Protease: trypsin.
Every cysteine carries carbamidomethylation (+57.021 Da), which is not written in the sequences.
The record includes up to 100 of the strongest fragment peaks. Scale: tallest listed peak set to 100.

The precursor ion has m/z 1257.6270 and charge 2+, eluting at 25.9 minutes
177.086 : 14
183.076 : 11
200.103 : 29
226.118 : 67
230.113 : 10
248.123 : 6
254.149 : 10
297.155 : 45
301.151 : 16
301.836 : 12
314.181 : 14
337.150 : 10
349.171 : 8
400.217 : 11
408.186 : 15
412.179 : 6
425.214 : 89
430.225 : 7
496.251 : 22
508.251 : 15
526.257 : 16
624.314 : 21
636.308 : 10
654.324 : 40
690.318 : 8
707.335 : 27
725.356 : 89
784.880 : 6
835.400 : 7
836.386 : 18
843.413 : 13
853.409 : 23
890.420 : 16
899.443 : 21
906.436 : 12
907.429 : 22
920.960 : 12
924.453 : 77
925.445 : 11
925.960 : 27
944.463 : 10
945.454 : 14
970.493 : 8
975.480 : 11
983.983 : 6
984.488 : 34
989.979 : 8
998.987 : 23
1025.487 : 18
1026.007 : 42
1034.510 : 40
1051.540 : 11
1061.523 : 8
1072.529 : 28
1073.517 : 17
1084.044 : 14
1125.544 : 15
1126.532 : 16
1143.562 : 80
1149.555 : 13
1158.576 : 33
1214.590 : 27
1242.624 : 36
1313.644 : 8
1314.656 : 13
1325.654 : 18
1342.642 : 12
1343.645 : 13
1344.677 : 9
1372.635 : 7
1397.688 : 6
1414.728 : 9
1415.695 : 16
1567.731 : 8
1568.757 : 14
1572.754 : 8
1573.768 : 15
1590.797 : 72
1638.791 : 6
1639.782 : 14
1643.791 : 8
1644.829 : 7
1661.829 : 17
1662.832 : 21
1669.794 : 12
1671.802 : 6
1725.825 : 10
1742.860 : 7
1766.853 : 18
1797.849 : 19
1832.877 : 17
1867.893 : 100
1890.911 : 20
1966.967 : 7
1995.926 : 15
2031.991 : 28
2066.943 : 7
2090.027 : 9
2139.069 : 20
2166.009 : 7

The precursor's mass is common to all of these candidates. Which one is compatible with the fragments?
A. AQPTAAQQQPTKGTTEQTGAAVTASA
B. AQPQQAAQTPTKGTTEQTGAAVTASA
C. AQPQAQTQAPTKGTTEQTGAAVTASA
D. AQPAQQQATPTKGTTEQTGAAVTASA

C (AQPQAQTQAPTKGTTEQTGAAVTASA). Count of matched b and y ions: 10 for A, 14 for B, 18 for C and 13 for D.

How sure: confident, 99%
Marked peaks: y2 +SA 177.086; y3 +A 248.123; y4 +T 349.171; y17 1590.797; y18 +A 1661.829; y20 +TQ 1890.911; y22 +AQ 2090.027; b2 +AQ 200.103; b3 +P 297.155; b4 +Q 425.214; b5 +A 496.251; b6 +Q 624.314; b7 +T 725.356; b8 +Q 853.409; b9 +A 924.453; b16 1638.791; b17 +Q 1766.853; b18 +T 1867.893; y3-H2O 230.113; y5-H2O 430.225; y17-NH3 1573.768; y18-H2O 1643.791; y18-NH3 1644.829; y24-NH3²⁺ 1149.555; b2-NH3 183.076; b4-NH3 408.186; b7-H2O 707.335; b8-H2O 835.400; b8-NH3 836.386; b9-H2O 906.436; b9-NH3 907.429; b18-H2O²⁺ 925.445; b18-NH3²⁺ 925.960; b20-NH3²⁺ 989.979; b21-NH3²⁺ 1025.487; b23-NH3²⁺ 1125.544; internal-QP 226.118; internal-AQT 301.151; internal-PQAQT 526.257; y18+i 1662.832